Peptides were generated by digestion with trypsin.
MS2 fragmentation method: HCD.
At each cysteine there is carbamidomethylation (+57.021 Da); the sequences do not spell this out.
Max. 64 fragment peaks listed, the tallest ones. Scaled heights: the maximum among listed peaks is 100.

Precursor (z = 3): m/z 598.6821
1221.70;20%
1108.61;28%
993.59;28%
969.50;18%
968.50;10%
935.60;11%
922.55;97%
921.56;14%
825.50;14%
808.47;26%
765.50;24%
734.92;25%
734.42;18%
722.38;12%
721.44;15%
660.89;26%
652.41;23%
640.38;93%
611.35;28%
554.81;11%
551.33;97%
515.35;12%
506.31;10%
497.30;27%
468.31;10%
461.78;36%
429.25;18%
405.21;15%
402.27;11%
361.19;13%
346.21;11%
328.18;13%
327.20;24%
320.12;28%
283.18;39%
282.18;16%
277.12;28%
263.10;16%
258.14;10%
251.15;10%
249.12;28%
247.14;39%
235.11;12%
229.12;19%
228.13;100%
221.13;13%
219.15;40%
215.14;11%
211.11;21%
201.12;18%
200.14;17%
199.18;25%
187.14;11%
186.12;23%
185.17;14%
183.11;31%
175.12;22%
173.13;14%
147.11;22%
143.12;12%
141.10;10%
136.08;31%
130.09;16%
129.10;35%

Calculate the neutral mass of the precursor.
1793.024 Da, the result of (m/z minus 1.00728) times 3.

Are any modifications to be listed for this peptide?
Modifications to report: none.

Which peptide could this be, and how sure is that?
LNVFVLDAPGKPTGPIR
Estimated confidence: very high

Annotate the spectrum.
m/z 175.12: y1
m/z 186.12: int(GK)
m/z 200.14: a2
m/z 201.12: int(LD-CO)
m/z 211.11: b2-NH3
m/z 219.15: int(VF-CO)
m/z 228.13: b2
m/z 229.12: int(LD)
m/z 247.14: int(VF)
m/z 283.18: int(PGK)
m/z 327.20: b3
m/z 328.18: int(VLD)
m/z 346.21: int(VFV)
m/z 361.19: int(NVF)
m/z 461.78: y9++
m/z 497.30: y10++
m/z 554.81: y11++
m/z 611.35: y12++
m/z 640.38: y6
m/z 660.89: y13++
m/z 734.42: y14++
m/z 734.92: y14++ M+1
m/z 808.47: y8-NH3
m/z 825.50: y8
m/z 922.55: y9
m/z 993.59: y10
m/z 1108.61: y11
m/z 1221.70: y12

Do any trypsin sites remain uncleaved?
Zero missed sites.

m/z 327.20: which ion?
The peak at m/z 327.20 is assigned to b3, which represents the first 3 residues (LNV), charge 1+.

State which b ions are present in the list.
b2 and b3.